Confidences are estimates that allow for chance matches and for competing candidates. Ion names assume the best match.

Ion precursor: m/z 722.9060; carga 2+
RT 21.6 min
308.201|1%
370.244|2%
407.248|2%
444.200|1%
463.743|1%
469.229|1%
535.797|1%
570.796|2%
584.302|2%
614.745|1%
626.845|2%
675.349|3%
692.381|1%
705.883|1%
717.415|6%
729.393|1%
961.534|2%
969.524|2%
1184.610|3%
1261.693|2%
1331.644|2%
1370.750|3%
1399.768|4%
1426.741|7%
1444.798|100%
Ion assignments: y6 at 717.42, b3 +K[Carbamidomethyl]AL at 370.24, b10-18(2+) at 584.30, prec at 1444.80
Suggested sequence: K[Carbamidomethyl]ALDKDLENTLK
Match confidence: doubtful, 35%
Runners-up: n/a

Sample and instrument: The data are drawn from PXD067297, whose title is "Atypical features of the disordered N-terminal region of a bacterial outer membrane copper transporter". The sample is from Caulobacter vibrioides NA1000. Conditions of this sample: strain: NA1000; medium: PYE. Proteolytic enzyme: trypsin. Which instrument? timsTOF Pro.